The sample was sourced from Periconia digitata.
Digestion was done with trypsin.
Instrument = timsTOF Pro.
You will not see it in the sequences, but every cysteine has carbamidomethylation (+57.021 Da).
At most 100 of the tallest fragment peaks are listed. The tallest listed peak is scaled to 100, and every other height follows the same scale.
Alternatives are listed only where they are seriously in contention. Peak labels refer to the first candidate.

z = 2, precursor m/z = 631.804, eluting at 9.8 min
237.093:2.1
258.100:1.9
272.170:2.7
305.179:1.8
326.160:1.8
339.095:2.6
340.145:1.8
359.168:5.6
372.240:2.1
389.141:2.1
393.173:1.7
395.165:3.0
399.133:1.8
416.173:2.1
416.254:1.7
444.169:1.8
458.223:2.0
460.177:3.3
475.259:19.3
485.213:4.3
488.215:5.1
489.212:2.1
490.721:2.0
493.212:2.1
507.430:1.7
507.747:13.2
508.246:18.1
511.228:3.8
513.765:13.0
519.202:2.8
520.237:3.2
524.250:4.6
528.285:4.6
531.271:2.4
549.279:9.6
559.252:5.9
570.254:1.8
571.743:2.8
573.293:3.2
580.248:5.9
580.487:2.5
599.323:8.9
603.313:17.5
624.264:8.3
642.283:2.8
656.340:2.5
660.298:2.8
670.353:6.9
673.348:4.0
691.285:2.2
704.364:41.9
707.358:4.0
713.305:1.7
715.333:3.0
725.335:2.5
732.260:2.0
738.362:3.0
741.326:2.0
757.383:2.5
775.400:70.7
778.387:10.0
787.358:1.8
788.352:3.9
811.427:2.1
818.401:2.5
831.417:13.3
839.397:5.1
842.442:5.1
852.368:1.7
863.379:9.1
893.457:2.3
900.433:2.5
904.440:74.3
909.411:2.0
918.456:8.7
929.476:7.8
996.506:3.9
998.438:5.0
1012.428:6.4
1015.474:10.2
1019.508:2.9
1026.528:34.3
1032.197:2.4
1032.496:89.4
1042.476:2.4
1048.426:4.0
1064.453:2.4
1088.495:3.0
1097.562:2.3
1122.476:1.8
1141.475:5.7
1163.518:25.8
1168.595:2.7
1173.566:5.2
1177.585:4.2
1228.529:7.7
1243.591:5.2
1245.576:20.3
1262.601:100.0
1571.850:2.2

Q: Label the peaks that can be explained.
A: 475.259 (y5) | 603.313 (y6 +Q) | 704.364 (y7 +T) | 775.400 (y8 +A) | 904.440 (y9 +E) | 1032.496 (y10 +Q) | 359.168 (b3 +VMQ) | 488.215 (b4 +E) | 559.252 (b5 +A) | 660.298 (b6 +T) | 788.352 (b7 +Q) | 1088.495 (b11) | 757.383 (y8-H2O) | 1015.474 (y10-NH3) | 507.747 (y10-H2O^2+) | 508.246 (y10-NH3^2+) | 642.283 (b6-H2O) | 1262.601 (precursor)

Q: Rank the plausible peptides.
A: VMQEATQSGGVR - confident

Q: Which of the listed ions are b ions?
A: b3, b4, b5, b6, b7 and b11.

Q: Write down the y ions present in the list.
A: y5, y6, y7, y8, y9 and y10.

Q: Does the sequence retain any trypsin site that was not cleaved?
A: No, none.

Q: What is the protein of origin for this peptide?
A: Proteasome subunit alpha type (PDIGIT_LOCUS1636, A0A9W4U3A6), residues 117 to 128.